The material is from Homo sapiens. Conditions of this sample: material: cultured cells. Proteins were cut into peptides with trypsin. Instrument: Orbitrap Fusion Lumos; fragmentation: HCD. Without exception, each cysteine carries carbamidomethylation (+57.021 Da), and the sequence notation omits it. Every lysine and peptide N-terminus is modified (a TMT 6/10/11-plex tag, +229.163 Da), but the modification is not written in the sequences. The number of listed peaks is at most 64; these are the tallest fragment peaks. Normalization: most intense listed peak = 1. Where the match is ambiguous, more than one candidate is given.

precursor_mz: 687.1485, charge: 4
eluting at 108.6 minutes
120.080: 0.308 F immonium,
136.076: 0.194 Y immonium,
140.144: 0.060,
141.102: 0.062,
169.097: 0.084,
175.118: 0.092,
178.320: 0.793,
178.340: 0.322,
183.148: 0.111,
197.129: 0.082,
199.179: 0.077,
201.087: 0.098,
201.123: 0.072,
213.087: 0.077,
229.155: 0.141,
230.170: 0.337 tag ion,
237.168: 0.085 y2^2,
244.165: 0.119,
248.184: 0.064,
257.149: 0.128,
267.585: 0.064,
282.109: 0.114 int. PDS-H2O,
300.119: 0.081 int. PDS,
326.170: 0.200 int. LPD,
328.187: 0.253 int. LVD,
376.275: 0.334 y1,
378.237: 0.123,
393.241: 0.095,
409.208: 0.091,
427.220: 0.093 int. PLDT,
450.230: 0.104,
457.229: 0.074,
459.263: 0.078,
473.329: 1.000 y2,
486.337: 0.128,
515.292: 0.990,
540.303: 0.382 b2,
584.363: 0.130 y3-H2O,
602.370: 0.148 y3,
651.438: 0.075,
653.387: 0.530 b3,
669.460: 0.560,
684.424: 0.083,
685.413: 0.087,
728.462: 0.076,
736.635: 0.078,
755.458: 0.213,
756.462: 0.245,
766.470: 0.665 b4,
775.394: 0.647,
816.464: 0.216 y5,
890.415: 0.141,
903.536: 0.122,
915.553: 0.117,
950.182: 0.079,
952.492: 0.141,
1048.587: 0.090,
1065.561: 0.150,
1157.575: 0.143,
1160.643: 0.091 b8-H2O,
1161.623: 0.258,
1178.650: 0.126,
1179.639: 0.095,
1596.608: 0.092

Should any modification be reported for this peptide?
No reportable modification.

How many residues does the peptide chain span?
It contains 20 residues.

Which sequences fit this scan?
YFILPDSLPLDTLLVDVEPK, probability 99%